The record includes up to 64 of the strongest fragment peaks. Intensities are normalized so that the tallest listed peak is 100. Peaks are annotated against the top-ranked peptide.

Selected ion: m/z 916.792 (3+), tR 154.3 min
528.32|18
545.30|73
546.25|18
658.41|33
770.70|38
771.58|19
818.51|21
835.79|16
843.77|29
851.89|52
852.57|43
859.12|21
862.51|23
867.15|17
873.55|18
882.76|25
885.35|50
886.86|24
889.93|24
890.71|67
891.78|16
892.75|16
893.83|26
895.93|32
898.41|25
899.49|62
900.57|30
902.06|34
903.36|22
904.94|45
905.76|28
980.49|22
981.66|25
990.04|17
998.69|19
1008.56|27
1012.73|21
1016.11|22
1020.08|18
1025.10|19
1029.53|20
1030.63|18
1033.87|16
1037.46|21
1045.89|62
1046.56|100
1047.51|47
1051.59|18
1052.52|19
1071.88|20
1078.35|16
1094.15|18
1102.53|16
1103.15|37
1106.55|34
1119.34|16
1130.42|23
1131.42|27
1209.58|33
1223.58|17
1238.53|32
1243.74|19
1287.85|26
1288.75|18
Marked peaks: 545.30 [y4]; 658.41 [y5 +L]; 885.35 [y7 +NL]; 998.69 [y8 +L]; 770.70 [y13²⁺]; 851.89 [y14²⁺ +Y]; 1071.88 [y17²⁺ +YYI]; 1209.58 [b10]; 1045.89 [b18²⁺]; 1102.53 [b19²⁺ +L]; 1287.85 [b22²⁺ +NQQ]; 528.32 [y4-NH3]; 546.25 [y4 isotope]
Candidate peptides:
1. NYNGASYYIYPTTELLNLLNQQR 0.90
Modified residues: none
Chemical formula: C124H186N32O39
Calculated mass: 2747.3555 Da
Intensity explained: 25%
Bonds covered: 8 of 22
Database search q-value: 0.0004
Precursor neutral mass: 2747.354 Da

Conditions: In terms of species, the sample is from Magallana gigas. Protein digestion was performed with trypsin. Fragment ions were generated by CID. Fragment masses are of low resolution, good to about 0.5 m/z.